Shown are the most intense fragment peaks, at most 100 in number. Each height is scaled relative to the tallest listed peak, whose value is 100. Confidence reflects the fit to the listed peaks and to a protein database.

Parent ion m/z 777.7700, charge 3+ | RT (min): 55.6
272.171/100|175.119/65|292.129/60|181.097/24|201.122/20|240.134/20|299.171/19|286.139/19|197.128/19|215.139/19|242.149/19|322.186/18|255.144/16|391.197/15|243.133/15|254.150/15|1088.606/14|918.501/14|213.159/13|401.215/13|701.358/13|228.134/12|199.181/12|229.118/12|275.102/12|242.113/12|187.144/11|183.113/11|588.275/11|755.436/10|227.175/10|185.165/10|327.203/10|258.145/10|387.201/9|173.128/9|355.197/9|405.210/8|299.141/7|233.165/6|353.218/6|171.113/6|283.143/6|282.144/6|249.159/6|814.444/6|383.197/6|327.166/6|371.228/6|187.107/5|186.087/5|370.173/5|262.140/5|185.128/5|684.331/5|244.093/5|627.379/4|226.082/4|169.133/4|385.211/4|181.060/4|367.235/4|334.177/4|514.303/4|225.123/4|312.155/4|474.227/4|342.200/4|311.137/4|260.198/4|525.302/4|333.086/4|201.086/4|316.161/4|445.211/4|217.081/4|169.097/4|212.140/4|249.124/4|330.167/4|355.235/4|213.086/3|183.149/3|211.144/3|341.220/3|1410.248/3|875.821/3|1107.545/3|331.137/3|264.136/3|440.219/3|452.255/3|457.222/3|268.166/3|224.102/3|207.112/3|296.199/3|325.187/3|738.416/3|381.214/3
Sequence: YQVLLDGLVLQ[+0.9840]GLYQLLEPR (90%); YQVLLDGLVLQGLYQLLEPR picked at isotope +1 (10%)
Formula: C109H175N25O31
Monoisotopic mass: 2330.2886 Da
Precursor error: -0.2 ppm
Backbone bonds with an ion: 10 of 19
Residues whose order the peaks leave open: Y1-Q2, L4-Q11, G12-L13
Fragment ions for the first candidate: 175.12: y1 | 272.17: y2 | 401.22: y3 | 514.30: y4 | 627.38: y5 | 755.44: y6 | 918.50: y7 | 1088.61: y9 | 292.13: b2 | 391.20: b3 | 255.14: y2-NH3 | 738.42: y6-NH3 | 275.10: b2-NH3 | 264.14: a2 | 286.14: internal LDG | 334.18: internal GLY | 341.22: internal QVL | 342.20: internal LLD | 355.24: internal QLL | 405.21: internal LYQ

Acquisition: The sample was obtained from Homo sapiens. Recorded for this sample: material: urinary exosomes. The proteins underwent trypsin digestion. Ion dissociation was performed by HCD.